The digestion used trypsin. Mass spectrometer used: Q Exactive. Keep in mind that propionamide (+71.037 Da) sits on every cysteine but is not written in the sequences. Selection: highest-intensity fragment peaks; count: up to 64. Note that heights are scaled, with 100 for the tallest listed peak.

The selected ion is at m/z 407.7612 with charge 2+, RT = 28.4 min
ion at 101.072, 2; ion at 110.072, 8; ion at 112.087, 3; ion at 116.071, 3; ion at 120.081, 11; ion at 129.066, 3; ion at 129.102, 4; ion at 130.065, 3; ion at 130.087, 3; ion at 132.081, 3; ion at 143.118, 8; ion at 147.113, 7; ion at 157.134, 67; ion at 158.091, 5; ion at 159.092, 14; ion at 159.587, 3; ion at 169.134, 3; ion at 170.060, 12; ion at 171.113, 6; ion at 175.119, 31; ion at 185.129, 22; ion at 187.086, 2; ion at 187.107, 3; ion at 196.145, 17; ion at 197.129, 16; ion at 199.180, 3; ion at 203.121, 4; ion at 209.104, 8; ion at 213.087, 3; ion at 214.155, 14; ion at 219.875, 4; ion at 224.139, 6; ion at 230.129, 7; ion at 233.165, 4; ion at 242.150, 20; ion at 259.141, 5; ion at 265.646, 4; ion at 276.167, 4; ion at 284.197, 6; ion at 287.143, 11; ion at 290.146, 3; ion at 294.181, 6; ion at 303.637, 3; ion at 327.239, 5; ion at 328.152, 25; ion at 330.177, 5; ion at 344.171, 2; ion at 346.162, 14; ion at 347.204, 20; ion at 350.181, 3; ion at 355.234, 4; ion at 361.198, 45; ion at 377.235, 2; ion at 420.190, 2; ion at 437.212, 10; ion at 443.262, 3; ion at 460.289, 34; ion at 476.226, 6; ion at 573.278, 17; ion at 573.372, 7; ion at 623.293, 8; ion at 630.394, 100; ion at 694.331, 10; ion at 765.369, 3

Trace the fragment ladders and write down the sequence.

Precursor neutral mass is 813.508 Da (m/z 407.7612, charge state 2+).

From the C-terminus, the y series, with water plus one proton (19.018) as its origin:
y1 175.119: +156.101 = R
y2 276.167: +101.048 = T
y3 347.204: +71.037 = A
y4 460.289: +113.085 = L/I
y5 573.372: +113.083 = L/I
y6 630.394: +57.022 = G
Difference between MH+ and the last y ion: 184.12 = possibly A + L/I

In the b series, reading runs from the N-terminus and begins at a proton (1.007):
b2 185.129: +184.122 = possibly A + L/I
b3 242.150: +57.021 = G
b4 355.234: +113.084 = L/I

Sequence with mass gaps: [184.122 Da]GLLATR. L is written for L/I.

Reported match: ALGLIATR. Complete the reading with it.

Gap 184.122 -> AL (184.121)
Its calculated mass is 813.507 Da, and the precursor gives 813.508.

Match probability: 0.98
Peak annotations: 112.087 Imm-R-NH3, 143.118 int LG-CO, 157.134 a2, 158.091 y1-NH3, 171.113 int LG, 175.119 y1, 185.129 b2, 214.155 a3, 224.139 b3-H2O, 242.150 b3, 259.141 y2-NH3, 276.167 y2, 284.197 int LGL, 327.239 a4, 330.177 y3-NH3, 347.204 y3, 355.234 b4, 443.262 y4-NH3, 460.289 y4, 573.372 y5, 630.394 y6